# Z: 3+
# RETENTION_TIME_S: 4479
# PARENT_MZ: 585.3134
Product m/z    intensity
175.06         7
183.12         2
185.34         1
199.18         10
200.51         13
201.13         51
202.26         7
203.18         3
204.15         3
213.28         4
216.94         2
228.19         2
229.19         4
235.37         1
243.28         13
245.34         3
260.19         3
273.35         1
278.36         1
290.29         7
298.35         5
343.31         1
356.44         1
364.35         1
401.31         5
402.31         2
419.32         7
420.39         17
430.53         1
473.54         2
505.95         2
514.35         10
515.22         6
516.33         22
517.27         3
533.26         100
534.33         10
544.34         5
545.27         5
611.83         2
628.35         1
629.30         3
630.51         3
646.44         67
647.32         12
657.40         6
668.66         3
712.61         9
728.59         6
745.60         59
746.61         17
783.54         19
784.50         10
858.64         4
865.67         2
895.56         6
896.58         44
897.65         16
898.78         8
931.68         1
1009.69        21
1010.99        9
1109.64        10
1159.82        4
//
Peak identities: 290.29 (y2+ +DR), 419.32 (y3+ +E), 533.26 (y4+ +N), 646.44 (y5+ +I), 745.60 (y6+ +V), 858.64 (y7+ +I), 420.39 (b1+ +[+304.2054]-D), 783.54 (b4+ +FTD), 896.58 (b5+ +L), 1009.69 (b6+ +I), 401.31 (y3-H2O+), 516.33 (y4-NH3+), 402.31 (y3-H2O+ M+1), 517.27 (y4-NH3+ M+1), 534.33 (y4+ M+1), 647.32 (y5+ M+1), 746.61 (y6+ M+1), 784.50 (b4+ M+1), 897.65 (b5+ M+1)
Suggested sequence: [+304.2054]-DFTDLIVINEDR
Posterior probability: 0.99
Share of listed intensity explained: 64%
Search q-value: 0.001
Stretches of unproven order: F2-D4, D11-R12

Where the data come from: Taxon: Rattus rattus. Recorded for this sample: material: INS-1E insulinoma cells; strain: INS-1E. Peptides were produced with trypsin as the protease. Recorded with CID fragmentation (instrument: LTQ Orbitrap Velos). Expect fragment mass errors of up to 0.5 m/z.